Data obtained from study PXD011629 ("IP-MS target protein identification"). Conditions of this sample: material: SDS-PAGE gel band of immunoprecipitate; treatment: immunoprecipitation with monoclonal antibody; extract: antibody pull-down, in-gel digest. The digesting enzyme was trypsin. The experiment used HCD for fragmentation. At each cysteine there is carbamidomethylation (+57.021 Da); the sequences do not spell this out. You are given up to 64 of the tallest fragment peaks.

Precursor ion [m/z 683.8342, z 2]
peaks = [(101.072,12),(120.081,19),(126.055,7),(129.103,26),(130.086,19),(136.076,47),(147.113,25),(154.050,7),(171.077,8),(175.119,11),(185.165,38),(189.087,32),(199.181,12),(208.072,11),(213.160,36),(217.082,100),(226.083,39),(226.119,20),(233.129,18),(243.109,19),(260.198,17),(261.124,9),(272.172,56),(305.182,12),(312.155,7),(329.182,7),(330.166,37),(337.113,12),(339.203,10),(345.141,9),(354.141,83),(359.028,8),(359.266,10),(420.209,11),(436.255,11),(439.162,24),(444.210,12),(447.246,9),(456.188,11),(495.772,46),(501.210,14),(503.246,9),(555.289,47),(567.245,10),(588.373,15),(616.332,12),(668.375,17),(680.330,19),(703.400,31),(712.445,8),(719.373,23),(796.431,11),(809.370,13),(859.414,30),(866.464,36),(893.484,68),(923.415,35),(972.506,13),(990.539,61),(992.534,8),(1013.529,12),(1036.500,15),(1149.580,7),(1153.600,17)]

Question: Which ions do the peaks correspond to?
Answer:
147.113 y1 +K
260.198 y2 +I
359.266 y3 +V
588.373 y5 +TQ
703.400 y6 +D
866.464 y7 +Y
1013.529 y8 +F
226.083 b2 +(pyro)-QN
354.141 b3 +Q
501.210 b4 +F
129.103 y1-18
130.086 y1-17
208.072 b2-18
337.113 b3-17
329.182 TQV internal
345.141 DTQ internal
444.210 DTQV internal
101.072 Imm-Q
120.081 Imm-F
136.076 Imm-Y

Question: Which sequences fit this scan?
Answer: (pyro)-QNQFYDTQVIK
Confidence: very strong, 99%

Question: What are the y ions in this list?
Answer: y1, y2, y3, y5, y6, y7 and y8.

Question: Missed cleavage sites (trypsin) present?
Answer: No site was missed.

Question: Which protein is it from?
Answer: Heterogeneous nuclear ribonucleoprotein U-like protein 1 (HNRNPUL1, Q9BUJ2, Homo sapiens), residues 107 to 117.

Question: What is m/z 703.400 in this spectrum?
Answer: Identity of m/z 703.400: y6 - the last 6 residues (DTQVIK), charge 1+.